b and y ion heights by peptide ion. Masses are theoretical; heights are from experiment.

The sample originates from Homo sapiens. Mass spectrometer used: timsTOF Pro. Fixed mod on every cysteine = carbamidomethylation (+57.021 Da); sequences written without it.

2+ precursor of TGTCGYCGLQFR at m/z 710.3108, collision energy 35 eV
• [322.187,68.8] (y2)
• [450.246,57.5] (y3)
• [477.176,71.2] (b5)
• [563.330,100.0] (y4)
• [620.352,51.3] (y5)
• [640.240,60.0] (b6)
• [780.382,78.8] (y6)
• [943.445,68.8] (y7)
• [1000.467,38.7] (y8)
• [1160.498,46.2] (y9)

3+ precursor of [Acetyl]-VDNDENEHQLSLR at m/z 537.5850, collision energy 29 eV
• [257.113,26.1] (b2)
• [288.203,22.9] (y2)
• [375.235,54.2] (y3)
• [441.743,20.1] (y7^2+)
• [488.319,100.0] (y4)
• [498.765,29.7] (y8^2+)
• [563.286,40.2] (y9^2+)
• [616.378,55.4] (y5)
• [620.799,38.5] (y10^2+)
• [677.821,26.5] (y11^2+)
• [718.818,32.9] (b12^2+)
• [735.334,31.7] (y12^2+)
• [753.437,36.1] (y6)
• [882.479,24.9] (y7)
• [996.522,9.2] (y8)
• [1125.565,10.0] (y9)

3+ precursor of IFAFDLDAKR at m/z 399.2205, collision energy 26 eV
• [261.160,48.1] (b2)
• [303.214,51.9] (y2)
• [374.251,86.7] (y3)
• [432.732,40.7] (y7^2+)
• [489.278,60.0] (y4)
• [602.362,54.1] (y5)
• [717.389,100.0] (y6)
• [864.457,19.3] (y7)
• [935.495,33.3] (y8)

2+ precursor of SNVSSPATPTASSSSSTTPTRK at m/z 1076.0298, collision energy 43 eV
• [301.151,78.8] (b3)
• [475.215,89.4] (b5)
• [501.314,75.8] (y4)
• [602.362,100.0] (y5)
• [643.305,83.3] (b7)
• [744.352,42.4] (b8)
• [790.442,77.3] (y7)
• [877.474,33.3] (y8)
• [1051.538,16.7] (y10)
• [1138.570,54.5] (y11)
• [1209.607,15.1] (y12)
• [1407.707,16.7] (y14)
• [1650.745,83.3] (b18)
• [1676.845,48.5] (y17)

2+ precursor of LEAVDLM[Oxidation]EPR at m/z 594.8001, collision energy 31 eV
• [243.134,46.1] (b2)
• [272.172,25.1] (y2)
• [314.171,53.9] (b3)
• [401.214,50.9] (y3)
• [413.239,26.3] (b4)
• [528.266,29.9] (b5)
• [548.250,30.5] (y4)
• [661.334,52.1] (y5)
• [776.361,100.0] (y6)
• [875.429,38.9] (y7)
• [917.428,22.2] (b8)
• [946.466,30.5] (y8)
• [1075.509,12.6] (y9)

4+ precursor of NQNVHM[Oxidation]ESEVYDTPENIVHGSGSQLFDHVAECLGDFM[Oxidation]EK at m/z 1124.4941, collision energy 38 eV
• [357.152,52.5] (b3)
• [423.191,11.1] (y3)
• [456.220,63.6] (b4)
• [570.259,47.5] (y4)
• [593.279,50.5] (b5)
• [685.286,61.6] (y5)
• [740.314,21.2] (b6)
• [742.308,51.5] (y6)
• [783.832,51.5] (y13^2+)
• [1058.468,54.5] (b18^2+)
• [1093.480,90.9] (y19^2+)
• [1126.997,71.7] (b19^2+)
• [1144.465,27.3] (y9)
• [1184.500,10.1] (b10)
• [1190.520,100.0] (y21^2+)
• [1215.502,27.3] (y10)
• [1314.570,24.2] (y11)
• [1347.563,63.6] (b11)
• [1353.618,53.5] (y24^2+)
• [1462.590,22.2] (b12)

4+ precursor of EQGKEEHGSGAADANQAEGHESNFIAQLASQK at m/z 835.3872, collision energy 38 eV
• [362.203,44.3] (y3)
• [429.756,41.0] (y8^2+)
• [433.241,82.0] (y4)
• [448.199,50.8] (b8^2+)
• [491.715,41.8] (b9^2+)
• [546.325,46.7] (y5)
• [555.744,45.1] (b11^2+)
• [591.263,94.2] (b12^2+)
• [648.776,100.0] (b13^2+)
• [674.383,20.5] (y6)
• [736.878,30.3] (y13^2+)
• [741.316,16.4] (b15^2+)
• [745.420,31.2] (y7)
• [858.504,45.9] (y8)
• [865.429,35.3] (y16^2+)
• [929.458,45.9] (y17^2+)
• [986.480,57.4] (y18^2+)
• [1005.573,16.4] (y9)
• [1021.998,62.3] (y19^2+)
• [1039.444,18.8] (b10)
• [1079.512,18.0] (y20^2+)
• [1115.030,37.7] (y21^2+)
• [1179.059,17.2] (y23^2+)
• [1206.648,9.0] (y11)
• [1241.019,46.7] (b24^2+)